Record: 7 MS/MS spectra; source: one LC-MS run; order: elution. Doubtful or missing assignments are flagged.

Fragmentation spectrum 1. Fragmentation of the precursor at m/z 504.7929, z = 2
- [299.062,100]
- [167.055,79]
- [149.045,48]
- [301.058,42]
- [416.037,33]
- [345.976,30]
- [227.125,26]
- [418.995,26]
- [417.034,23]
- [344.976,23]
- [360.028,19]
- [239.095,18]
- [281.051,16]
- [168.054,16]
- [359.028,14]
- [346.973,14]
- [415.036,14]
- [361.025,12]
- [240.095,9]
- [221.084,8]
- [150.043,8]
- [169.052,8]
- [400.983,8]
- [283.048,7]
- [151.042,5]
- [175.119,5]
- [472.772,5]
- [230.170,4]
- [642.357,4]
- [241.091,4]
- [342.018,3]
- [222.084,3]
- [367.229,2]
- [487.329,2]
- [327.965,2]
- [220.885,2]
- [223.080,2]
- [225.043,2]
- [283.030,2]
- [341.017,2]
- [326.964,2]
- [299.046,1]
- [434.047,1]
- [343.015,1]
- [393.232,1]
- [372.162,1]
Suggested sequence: no confident match
Neutral mass: 1007.571 Da

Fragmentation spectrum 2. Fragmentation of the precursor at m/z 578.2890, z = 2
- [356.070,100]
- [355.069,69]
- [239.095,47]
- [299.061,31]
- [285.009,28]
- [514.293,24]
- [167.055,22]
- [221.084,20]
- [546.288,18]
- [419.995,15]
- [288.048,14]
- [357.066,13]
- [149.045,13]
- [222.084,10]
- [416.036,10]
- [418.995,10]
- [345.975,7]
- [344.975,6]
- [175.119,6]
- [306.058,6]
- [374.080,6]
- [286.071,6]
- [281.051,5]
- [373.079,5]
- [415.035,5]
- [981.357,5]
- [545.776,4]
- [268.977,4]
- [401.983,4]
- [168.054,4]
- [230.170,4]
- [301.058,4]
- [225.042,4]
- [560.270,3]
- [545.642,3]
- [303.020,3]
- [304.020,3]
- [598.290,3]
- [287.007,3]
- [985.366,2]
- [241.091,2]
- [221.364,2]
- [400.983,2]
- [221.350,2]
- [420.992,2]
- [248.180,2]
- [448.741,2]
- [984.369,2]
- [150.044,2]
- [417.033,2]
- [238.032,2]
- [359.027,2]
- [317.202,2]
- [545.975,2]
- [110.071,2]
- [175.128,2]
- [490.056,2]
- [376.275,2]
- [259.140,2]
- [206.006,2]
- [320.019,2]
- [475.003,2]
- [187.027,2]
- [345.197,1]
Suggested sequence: not identified
Neutral mass: 1154.563 Da

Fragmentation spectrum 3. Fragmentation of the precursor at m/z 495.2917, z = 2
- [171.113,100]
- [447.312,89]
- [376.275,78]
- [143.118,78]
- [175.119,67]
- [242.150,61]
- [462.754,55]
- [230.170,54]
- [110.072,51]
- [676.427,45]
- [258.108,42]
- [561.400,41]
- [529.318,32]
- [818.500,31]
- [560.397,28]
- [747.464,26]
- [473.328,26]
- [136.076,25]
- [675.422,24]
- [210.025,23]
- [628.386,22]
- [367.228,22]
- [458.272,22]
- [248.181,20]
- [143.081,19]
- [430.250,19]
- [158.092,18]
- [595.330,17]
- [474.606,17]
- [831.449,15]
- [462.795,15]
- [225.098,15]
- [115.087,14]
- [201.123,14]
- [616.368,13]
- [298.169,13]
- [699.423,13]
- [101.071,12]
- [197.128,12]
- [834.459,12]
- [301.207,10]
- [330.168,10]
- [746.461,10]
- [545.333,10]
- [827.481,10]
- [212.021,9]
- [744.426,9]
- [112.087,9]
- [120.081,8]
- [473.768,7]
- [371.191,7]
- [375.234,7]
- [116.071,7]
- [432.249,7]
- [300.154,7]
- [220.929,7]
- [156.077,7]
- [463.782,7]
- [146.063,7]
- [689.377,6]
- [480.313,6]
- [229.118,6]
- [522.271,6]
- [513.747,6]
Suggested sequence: [TMT6plex]-AMLAQAR, probability 0.80
Neutral mass: 988.569 Da
Fragment assignments:
mz,ion
101.07,imm Q
112.09,imm R-NH3
158.09,y1-NH3
175.12,y1
230.17,tag ion
301.21,b1
432.25,b2
545.33,b3
616.37,b4
689.38,y6
744.43,b5
Probable co-eluting peptide: [TMT6plex]-AEVVAQHM[Oxidation]ISR, 3+, precursor 495.94. Ions: y3 375.23, b2 430.25, y4 522.27, b3 529.32, b4 628.39, b5 699.42, b6 827.48

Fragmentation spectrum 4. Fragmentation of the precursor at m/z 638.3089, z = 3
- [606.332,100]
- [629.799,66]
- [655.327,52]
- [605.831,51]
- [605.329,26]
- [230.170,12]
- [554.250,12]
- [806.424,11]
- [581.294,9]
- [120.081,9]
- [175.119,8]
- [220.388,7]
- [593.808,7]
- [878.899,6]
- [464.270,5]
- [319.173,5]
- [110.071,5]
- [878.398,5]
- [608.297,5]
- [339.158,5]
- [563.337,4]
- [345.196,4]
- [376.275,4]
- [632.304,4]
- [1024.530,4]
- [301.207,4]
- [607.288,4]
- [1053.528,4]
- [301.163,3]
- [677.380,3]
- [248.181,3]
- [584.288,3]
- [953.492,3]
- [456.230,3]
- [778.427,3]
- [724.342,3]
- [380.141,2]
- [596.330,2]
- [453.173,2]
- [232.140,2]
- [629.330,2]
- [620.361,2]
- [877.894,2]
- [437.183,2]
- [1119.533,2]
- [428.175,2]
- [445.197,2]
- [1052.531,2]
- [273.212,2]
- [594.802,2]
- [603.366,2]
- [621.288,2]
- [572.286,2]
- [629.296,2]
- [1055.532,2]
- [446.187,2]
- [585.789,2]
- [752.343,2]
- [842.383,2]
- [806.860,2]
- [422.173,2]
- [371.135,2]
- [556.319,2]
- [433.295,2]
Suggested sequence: unknown
Neutral mass: 1911.905 Da

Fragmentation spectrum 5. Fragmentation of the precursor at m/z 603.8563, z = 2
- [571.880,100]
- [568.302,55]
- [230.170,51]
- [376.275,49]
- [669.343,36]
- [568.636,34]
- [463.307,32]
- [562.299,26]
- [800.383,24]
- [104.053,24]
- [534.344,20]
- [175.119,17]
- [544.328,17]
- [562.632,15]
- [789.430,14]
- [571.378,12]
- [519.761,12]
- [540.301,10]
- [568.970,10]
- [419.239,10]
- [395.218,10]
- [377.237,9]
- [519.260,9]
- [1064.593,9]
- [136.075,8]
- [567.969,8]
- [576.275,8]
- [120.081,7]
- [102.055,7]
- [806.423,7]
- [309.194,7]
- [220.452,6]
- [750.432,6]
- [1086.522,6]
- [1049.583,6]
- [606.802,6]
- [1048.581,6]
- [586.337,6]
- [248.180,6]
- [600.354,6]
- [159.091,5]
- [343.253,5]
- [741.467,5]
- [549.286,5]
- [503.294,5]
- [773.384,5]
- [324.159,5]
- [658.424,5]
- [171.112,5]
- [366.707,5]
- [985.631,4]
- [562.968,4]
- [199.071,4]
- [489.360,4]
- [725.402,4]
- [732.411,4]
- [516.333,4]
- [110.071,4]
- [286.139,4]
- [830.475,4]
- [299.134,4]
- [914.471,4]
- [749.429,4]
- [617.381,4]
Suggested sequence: [TMT6plex]-FGDSAVIIR, probability 0.50
Neutral mass: 1205.698 Da
Fragment assignments:
mz,ion
120.08,imm F
175.12,y1
230.17,tag ion
377.24,b1
549.29,b3
658.42,y6
806.42,b6
830.48,y8

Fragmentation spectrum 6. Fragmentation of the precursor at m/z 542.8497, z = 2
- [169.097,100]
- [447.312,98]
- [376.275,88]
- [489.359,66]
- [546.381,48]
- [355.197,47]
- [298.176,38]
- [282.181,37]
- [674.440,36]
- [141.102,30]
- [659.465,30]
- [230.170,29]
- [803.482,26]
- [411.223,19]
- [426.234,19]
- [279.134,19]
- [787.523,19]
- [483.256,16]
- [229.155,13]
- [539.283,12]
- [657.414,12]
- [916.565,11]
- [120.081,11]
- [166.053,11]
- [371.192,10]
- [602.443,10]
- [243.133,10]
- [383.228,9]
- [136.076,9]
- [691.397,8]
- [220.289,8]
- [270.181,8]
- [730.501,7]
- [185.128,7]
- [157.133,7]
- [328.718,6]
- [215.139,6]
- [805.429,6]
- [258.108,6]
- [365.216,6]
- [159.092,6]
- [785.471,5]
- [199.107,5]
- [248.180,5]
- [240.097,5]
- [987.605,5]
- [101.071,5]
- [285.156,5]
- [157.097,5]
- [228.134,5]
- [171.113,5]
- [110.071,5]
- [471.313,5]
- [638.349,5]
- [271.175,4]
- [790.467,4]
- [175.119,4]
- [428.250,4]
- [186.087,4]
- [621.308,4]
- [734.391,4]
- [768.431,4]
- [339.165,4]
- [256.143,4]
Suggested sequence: none found
Neutral mass: 1083.685 Da

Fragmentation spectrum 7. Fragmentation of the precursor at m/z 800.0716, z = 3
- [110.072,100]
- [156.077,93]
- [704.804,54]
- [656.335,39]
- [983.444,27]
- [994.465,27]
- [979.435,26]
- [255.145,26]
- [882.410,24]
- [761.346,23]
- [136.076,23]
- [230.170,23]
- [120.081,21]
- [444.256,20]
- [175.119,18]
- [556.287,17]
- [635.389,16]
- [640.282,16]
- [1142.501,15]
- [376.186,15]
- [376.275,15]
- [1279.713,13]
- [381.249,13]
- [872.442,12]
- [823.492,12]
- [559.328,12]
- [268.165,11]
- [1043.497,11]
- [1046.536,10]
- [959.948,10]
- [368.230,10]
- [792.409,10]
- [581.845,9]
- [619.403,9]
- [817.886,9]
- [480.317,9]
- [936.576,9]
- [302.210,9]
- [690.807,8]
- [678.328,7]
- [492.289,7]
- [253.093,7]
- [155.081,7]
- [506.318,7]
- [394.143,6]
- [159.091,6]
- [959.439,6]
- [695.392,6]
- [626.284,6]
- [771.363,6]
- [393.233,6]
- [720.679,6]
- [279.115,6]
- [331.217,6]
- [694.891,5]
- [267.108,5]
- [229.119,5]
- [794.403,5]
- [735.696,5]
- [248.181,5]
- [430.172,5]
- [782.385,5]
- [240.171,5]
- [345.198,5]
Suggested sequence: not identified
Neutral mass: 2397.193 Da

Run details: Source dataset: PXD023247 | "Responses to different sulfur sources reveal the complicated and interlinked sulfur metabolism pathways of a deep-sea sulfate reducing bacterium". The sample analysed here came from Oceanidesulfovibrio marinus. Recorded for this sample: run type: fraction series; strain: CS1; material: cells. Cleaved with trypsin. Instrument = Q Exactive Plus; fragmentation = HCD.